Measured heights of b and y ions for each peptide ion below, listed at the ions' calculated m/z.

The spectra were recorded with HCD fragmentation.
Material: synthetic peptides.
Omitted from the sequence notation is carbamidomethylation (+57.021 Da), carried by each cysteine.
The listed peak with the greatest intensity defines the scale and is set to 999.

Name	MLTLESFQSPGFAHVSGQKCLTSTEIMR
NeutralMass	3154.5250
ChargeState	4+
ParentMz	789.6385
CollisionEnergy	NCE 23
1060.025:999 y19^2
856.749:907 y23^3
736.366:848 y6
1103.525:714 b20^2
1103.541:714 y20^2
971.141:701 y26^3
899.763:659 y24^3
245.132:538 b2
346.180:527 b3
937.458:474 y25^3
707.019:468 y19^3
736.019:374 b20^3
736.030:374 y20^3
755.871:361 y13^2
778.716:320 y21^3
773.714:225 b21^3
837.413:218 y7
588.306:190 b5
827.739:176 y22^3
805.405:173 y14^2
873.935:169 y15^2
909.453:142 y16^2
1167.570:133 y21^2
712.355:115 y12^2
1110.528:114 y9
822.407:112 b7
950.498:107 y8
459.264:100 b4
175.119:95 y1
675.338:89 b6
1241.104:88 y22^2
1011.498:84 y18^2
1284.620:82 y23^2
1160.067:74 b21^2
619.815:71 y10^2
807.396:68 b22^3
823.406:61 b15^2
1349.142:59 y24^2

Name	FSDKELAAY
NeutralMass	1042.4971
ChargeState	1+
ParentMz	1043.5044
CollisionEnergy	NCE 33
607.272:999 b5
720.356:599 b6
791.393:475 b7
478.230:359 b4
862.430:262 b8
350.135:159 b3
235.108:108 b2
694.377:44 y6
253.118:27 y2
809.404:22 y7
182.081:21 y1
437.239:9 y4

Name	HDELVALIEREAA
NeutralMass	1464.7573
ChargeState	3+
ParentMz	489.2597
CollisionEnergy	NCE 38
688.362:999 y6
575.278:828 y5
495.220:785 b4
382.136:504 b3
594.288:474 b5
665.325:441 b6
253.093:426 b2
801.446:319 y7
872.484:263 y8
446.236:212 y4
778.409:101 b7
161.092:51 y2

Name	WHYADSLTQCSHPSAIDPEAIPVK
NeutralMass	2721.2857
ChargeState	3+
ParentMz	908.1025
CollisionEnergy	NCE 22
324.146:999 b2
1200.081:788 y22^2
343.234:493 y3
753.451:370 y7
1118.549:333 y21^2
985.429:285 b17^2
487.209:283 b3
1190.537:258 b21^2
1083.031:220 y20^2
743.812:170 b12^2
1025.517:168 y19^2
558.246:138 b4
1236.683:126 y12
925.459:121 y17^2
1133.995:94 b20^2
673.273:83 b5
873.389:72 b7
927.915:69 b16^2
147.113:59 y1
618.845:59 y12^2